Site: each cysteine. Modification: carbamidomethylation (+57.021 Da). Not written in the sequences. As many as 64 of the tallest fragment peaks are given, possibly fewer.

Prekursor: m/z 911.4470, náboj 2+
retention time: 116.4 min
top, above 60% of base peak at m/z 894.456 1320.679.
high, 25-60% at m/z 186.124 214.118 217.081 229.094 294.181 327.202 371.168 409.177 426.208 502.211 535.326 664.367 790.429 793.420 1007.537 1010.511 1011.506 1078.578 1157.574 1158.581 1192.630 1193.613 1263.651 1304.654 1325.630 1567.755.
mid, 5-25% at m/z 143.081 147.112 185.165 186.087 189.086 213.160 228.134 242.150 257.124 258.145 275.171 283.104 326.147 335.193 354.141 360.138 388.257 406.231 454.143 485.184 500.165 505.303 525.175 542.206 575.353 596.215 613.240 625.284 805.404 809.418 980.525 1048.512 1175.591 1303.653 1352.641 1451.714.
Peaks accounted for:
| m/z | ion |
|---|---|
| 147.112 | y_1 +K |
| 275.171 | y_2 +Q |
| 388.257 | y_3 +L |
| 535.326 | y_4 +F |
| 664.367 | y_5 +E |
| 793.420 | y_6 +E |
| 894.456 | y_7 +T |
| 1007.537 | y_8 +I |
| 1078.578 | y_9 +A |
| 1192.630 | y_10 +N |
| 1263.651 | y_11 +A |
| 1320.679 | y_12 +G |
| 1451.714 | y_13 +M |
| 143.081 | b_2 +AA |
| 257.124 | b_3 +N |
| 371.168 | b_4 +N |
| 502.211 | b_5 +M |
| 258.145 | y_2-NH3 |
| 1175.591 | y_10-NH3 |
| 1303.653 | y_12-NH3 |
| 354.141 | b_4-NH3 |
| 485.184 | b_5-NH3 |
| 542.206 | b_6-NH3 |
| 613.240 | b_7-NH3 |
| 186.087 | int AN |
| 229.094 | int NN |
| 242.150 | int LQ |
| 360.138 | int TEE |
Call: AANNMGANAITEEFLQK, toss-up / AANNMGANALTEEFLQK, toss-up
These differ only by I and L, which have the same mass.

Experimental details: Cleaved with trypsin. These are HCD spectra.